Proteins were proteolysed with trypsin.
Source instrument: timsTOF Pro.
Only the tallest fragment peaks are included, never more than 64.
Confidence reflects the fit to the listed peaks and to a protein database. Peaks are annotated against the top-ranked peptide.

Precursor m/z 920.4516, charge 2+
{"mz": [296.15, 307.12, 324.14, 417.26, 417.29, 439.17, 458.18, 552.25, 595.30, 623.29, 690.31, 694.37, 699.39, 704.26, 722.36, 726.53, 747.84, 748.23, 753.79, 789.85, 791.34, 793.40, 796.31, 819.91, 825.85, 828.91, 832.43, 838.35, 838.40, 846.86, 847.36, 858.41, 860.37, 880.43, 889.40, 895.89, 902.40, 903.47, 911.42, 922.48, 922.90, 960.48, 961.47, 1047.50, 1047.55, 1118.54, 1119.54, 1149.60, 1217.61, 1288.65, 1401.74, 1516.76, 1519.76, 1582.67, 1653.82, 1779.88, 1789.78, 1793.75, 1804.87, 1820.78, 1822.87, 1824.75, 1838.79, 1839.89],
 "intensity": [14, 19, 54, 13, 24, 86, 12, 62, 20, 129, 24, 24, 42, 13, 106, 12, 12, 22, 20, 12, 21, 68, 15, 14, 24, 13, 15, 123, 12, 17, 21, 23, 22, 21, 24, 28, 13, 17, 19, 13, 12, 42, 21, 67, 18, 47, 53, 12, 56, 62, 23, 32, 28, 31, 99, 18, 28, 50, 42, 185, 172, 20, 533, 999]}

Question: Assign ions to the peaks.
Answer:
- 699.39: y5+
- 960.48: y7+
- 1047.50: y8+
- 1118.54: y9+
- 1217.61: y10+
- 1288.65: y11+
- 1401.74: y12+
- 1516.76: y13+
- 1653.82: y14+
- 324.14: b2+
- 439.17: b3+
- 552.25: b4+
- 623.29: b5+
- 722.36: b6+
- 793.40: b7+
- 880.43: b8+
- 296.15: a2+
- 595.30: a5+
- 694.37: a6+
- 1839.89: precursor+
- 1119.54: y9+ 13C

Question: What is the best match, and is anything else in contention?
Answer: WHDIAVASTC[Carbamidomethyl]PWIQR
ID confidence: near certain, 99%